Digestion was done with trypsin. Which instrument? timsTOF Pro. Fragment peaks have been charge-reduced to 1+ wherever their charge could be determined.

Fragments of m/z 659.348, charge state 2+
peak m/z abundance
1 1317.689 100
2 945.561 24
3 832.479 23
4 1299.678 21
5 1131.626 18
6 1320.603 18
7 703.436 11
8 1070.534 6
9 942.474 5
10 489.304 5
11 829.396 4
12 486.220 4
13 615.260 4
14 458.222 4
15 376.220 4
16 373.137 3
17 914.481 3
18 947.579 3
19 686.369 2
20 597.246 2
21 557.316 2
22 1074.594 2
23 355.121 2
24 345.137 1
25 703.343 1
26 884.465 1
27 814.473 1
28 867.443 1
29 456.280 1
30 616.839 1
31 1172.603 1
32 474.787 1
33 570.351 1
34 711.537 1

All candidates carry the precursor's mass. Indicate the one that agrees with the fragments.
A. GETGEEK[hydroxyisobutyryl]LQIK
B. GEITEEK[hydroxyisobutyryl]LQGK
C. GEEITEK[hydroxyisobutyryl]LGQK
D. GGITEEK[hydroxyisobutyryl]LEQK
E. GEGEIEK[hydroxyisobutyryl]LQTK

It is E, GEGEIEK[hydroxyisobutyryl]LQTK. b and y ions matched to peaks: 2 for A, 1 for B, 1 for C, 2 for D and 13 for E.

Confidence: 0.90
What each peak is: [(1317.689, "precursor"), (945.561, "y(7)"), (832.479, "y(6)"), (1131.626, "y(9)"), (703.436, "y(5)"), (1070.534, "b(9)"), (942.474, "b(8)"), (489.304, "y(4)"), (829.396, "b(7)"), (486.220, "b(5)"), (615.260, "b(6)"), (458.222, "a(5)"), (376.220, "y(3)"), (373.137, "b(4)"), (914.481, "a(8)"), (597.246, "b(6)-H2O"), (557.316, "y(9)-H2O++"), (1074.594, "y(8)"), (355.121, "b(4)-H2O"), (814.473, "y(6)-H2O"), (456.280, "internal-K[hydroxyisobutyryl]LQ"), (570.351, "internal-IEK[hydroxyisobutyryl]L")]